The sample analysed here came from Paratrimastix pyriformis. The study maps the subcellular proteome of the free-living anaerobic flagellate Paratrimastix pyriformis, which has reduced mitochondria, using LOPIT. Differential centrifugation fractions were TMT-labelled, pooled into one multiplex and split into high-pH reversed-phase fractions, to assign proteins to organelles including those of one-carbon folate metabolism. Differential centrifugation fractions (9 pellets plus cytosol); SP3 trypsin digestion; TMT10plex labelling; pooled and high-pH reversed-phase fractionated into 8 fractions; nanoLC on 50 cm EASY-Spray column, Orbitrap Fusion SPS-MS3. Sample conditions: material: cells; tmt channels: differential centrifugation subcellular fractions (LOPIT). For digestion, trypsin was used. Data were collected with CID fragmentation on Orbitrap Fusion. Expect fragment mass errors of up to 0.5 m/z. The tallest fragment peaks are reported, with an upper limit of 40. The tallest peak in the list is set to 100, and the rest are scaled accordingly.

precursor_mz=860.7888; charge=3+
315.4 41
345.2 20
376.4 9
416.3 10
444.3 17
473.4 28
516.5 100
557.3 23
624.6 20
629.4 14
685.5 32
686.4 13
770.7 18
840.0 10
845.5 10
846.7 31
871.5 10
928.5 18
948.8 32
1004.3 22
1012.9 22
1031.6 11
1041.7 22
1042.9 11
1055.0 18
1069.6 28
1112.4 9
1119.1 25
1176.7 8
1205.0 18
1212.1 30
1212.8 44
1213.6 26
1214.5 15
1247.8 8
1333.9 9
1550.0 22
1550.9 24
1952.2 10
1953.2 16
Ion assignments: y1 +K(+229.16) (376.4), y2 +P (473.4), y3 +R (629.4), y3++ (315.4), y5 +TD (845.5), y6 +W (1031.6), y6++ (516.5), y8 +TD (1247.8), y8++ (624.6), y10++ +YE (770.7), y13++ +WGI (948.8), y14++ +Q (1012.9), b1 +(+229.16)-D (345.2), b2 +V (444.3), b3 +I (557.3), b4 +Q (685.5), b5 +W (871.5), b6 +G (928.5), b7 +I (1041.7), b9 +YE (1333.9), b11 +TD (1550.0), b14 +WTD (1952.2), b15++ +R (1055.0), y12-H2O++ (846.7), a2 (416.3), b4 isotope (686.4), b11 isotope (1550.9)
Call: (+229.16)-DVIQWGIYETDWTDRPK(+229.16)
Confidence in the match: 0.99
Next best: none found
Calculated mass: 2579.3426 Da
Precursor mass error: +0.8 ppm
Share of listed intensity explained: 69%
Backbone bonds with an ion: 13 of 16
Protein: Uncharacterized protein (PAPYR_4412, A0ABQ8UPM6)
Protein positions: 471-487
Measured neutral mass: 2579.345 Da
Residues whose order the peaks leave open: Y8-E9, T10-D11, T13-D14